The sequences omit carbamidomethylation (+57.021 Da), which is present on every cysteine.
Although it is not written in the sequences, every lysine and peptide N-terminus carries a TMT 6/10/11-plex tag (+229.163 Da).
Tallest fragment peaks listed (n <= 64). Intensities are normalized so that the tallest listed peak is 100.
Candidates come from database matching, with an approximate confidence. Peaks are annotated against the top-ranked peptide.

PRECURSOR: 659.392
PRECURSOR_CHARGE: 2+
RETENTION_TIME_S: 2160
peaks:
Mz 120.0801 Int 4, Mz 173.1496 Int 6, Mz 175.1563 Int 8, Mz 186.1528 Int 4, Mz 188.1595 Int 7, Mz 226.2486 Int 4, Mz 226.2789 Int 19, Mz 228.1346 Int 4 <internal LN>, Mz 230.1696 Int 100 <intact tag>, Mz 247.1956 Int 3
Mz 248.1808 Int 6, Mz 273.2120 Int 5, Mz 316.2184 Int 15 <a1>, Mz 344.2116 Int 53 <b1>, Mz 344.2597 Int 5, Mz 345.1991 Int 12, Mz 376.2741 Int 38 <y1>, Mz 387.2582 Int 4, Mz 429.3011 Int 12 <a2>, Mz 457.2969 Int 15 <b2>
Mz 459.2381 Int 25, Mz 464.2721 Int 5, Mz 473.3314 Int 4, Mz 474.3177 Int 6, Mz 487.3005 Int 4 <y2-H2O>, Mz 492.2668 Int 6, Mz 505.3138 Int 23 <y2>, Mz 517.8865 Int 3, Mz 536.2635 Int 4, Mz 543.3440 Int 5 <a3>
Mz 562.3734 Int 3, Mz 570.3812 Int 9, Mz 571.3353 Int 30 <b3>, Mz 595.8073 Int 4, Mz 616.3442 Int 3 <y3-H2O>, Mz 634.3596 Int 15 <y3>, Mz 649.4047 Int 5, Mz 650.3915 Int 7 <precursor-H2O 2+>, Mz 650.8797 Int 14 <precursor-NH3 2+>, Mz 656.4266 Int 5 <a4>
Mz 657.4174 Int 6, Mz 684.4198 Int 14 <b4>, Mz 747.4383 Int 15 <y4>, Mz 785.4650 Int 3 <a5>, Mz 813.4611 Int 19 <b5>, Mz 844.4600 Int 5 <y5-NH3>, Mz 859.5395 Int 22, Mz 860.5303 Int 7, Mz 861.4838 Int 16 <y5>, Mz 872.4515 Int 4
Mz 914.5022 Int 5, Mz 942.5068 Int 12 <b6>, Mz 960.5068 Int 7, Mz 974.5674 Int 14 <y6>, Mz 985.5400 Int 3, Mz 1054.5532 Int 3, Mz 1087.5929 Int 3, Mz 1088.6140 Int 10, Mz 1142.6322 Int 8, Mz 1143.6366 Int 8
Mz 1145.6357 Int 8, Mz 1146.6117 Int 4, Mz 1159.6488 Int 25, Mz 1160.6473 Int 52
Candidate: NLNLEEK (0.99)
Modified residues: only the fixed ones | Chemical formula: C52[13C]8H102N12[15N]2O18 | Calculated monoisotopic mass: 1316.7706 Da | Explained intensity: 57% | Bond coverage: 6 of 6 | Organism: Homo sapiens | Observed mass: 1316.769 Da | Stretches of unproven order: none

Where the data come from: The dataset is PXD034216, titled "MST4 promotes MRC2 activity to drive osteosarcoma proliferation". The biological material was derived from Homo sapiens. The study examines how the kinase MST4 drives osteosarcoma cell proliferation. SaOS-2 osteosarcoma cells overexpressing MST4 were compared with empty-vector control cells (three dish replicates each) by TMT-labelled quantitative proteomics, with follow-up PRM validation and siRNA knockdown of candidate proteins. Conditions of this sample: strain: SaOS-2; material: osteosarcoma cells; tmt mix: MST4 overexpression and empty vector control, three replicates each. The peptides come from proteins digested with trypsin. Acquired on Orbitrap Fusion with HCD.